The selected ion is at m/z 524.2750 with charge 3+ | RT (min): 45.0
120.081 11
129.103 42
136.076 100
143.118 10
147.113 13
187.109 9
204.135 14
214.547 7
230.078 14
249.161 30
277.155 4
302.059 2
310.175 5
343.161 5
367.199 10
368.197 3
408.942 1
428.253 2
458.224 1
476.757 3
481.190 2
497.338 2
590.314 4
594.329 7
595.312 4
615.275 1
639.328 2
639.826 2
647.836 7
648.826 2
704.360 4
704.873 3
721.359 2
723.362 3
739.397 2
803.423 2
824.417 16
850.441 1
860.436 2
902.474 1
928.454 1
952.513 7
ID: YLDNLKTEGGIYGK
Estimated confidence: firm, 99%
Modified residues: none
Molecular formula: C71H111N17O23
Backbone bonds with an ion: 9 of 13
From protein: Fumarate hydratase (PF3D7_0927300, Q8I2N6)
Neutral mass: 1569.803 Da
Fragment matches: 147.113: y1, 204.135: y2, 367.199: y3, 594.329: y6, 723.362: y7, 824.417: y8, 952.513: y9, 476.757: y9²⁺, 590.314: y11²⁺, 647.836: y12²⁺, 277.155: b2, 129.103: y1-H2O, 187.109: y2-NH3, 639.328: y12-NH3²⁺, 249.161: a2, 230.078: internal DN, 343.161: internal LDN, 136.076: Imm-Y, 639.826: y12-NH3²⁺ M+1

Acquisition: The analysed material came from Plasmodium falciparum 3D7. Cleaved with trypsin. Note that the data were acquired on Q Exactive HF-X with HCD fragmentation.